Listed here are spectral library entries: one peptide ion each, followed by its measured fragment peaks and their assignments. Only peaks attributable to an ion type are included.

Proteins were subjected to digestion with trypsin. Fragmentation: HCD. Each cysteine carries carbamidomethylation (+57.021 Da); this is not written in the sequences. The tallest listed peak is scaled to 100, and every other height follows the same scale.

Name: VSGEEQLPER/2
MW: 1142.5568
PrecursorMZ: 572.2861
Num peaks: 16
159.076 6 internal GE-CO
159.113 30 a(2)
175.119 16 y(1)
187.071 11 internal GE
187.108 20 b(2)
226.118 14 b(3)-H2O
274.103 10 internal SGE
373.172 8 b(4)
384.188 7 y(3)-NH3
401.214 90 y(3)
514.298 38 y(4)
642.356 42 y(5)
771.399 52 y(6)
900.434 13 y(7)
957.462 100 y(8)
1044.493 89 y(9)
Estimated probability: 99%

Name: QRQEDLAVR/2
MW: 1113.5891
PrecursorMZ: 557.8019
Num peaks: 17
158.093 7 y(1)-NH3
175.119 47 y(1)
257.160 13 y(2)-NH3
268.140 9 b(2)-NH3
345.223 11 y(3)
458.308 79 y(4)
548.796 100 p-H2O++
573.336 14 y(5)
639.280 9 b(5)-H2O
657.294 73 b(5)
702.377 14 y(6)
770.377 11 b(6)
813.409 10 y(7)-NH3
830.432 23 y(7)
841.414 27 b(7)
912.488 13 a(8)
940.481 21 b(8)
Estimated probability: 99%

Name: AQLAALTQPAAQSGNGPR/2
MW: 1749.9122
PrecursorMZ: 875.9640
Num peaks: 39
175.119 3 y(1)
183.076 2 b(2)-NH3
185.128 2 internal LA
200.103 16 b(2)
256.165 6 internal LAA
271.140 3 internal AAQ
313.187 14 b(3)
357.212 2 internal AALT
367.197 6 b(4)-NH3
369.249 2 internal LAAL
384.224 9 b(4)
427.266 2 a(5)
438.234 3 b(5)-NH3
455.261 10 b(5)
477.741 2 y(10)++
540.350 2 a(6)
551.318 2 b(6)-NH3
568.344 6 b(6)
587.289 4 y(6)
651.382 4 b(7)-H2O
669.392 4 b(7)
715.346 5 y(7)
779.440 3 b(8)-H2O
786.384 4 y(8)
797.450 2 b(8)
857.421 3 y(9)
936.463 2 y(10)-H2O
937.449 3 y(10)-NH3
954.473 100 y(10)
1064.521 2 y(11)-H2O
1065.508 5 y(11)-NH3
1082.531 24 y(11)
1166.555 3 y(12)-NH3
1183.578 43 y(12)
1296.662 20 y(13)
1349.685 2 y(14)-H2O
1367.698 14 y(14)
1438.734 7 y(15)
1551.821 3 y(16)
Estimated probability: 99%